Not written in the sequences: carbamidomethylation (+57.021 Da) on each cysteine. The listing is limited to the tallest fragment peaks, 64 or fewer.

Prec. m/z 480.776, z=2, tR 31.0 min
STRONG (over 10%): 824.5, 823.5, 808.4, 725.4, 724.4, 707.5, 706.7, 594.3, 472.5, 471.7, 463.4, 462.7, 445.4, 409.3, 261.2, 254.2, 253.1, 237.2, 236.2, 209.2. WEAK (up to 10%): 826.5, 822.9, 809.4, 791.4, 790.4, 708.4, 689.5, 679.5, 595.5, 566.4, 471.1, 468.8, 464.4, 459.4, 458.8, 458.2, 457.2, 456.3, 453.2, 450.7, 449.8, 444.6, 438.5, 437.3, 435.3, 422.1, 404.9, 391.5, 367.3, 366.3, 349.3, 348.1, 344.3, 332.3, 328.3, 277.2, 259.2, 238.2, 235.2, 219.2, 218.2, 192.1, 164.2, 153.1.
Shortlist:
1. HVEDLLTK[Label:13C(6)]: 0.99
Modified residues: a heavy SILAC label on K8 | Chemical formula: C36[13C]6H71N11O14 | Calculated mass: 959.5383 Da | Share of listed intensity explained: 64% | Bonds covered: 6 of 7 | Residues whose order the peaks leave open: D4-L5
Annotation: y6 at 724.4; y4-NH3 or b4-H2O at 463.4; b2 at 237.2; y7 at 823.5; precursor-H2O^2 at 471.7; a2 at 209.2; b6 or y6-NH3 at 707.5; y2 at 254.2; y6+i at 725.4; y2-H2O at 236.2; b7 at 808.4; b5 at 594.3; y7+i at 824.5; b3-H2O at 348.1; b7-H2O at 790.4; y3 at 367.3; y1 at 153.1; b7+i at 809.4; b7-H2O+i at 791.4; b3 at 366.3; a4 at 453.2

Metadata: Sample origin: Mus musculus. The sample: strain: TtT/GF; material: cultured cells; silac mix: vehicle (light) and SB431542 TGFβ receptor I inhibitor (heavy); fraction: fraction 6. Digestion of the proteins employed trypsin. Note that the instrument was LTQ Orbitrap. Fragment masses are of low resolution, good to about 0.5 m/z.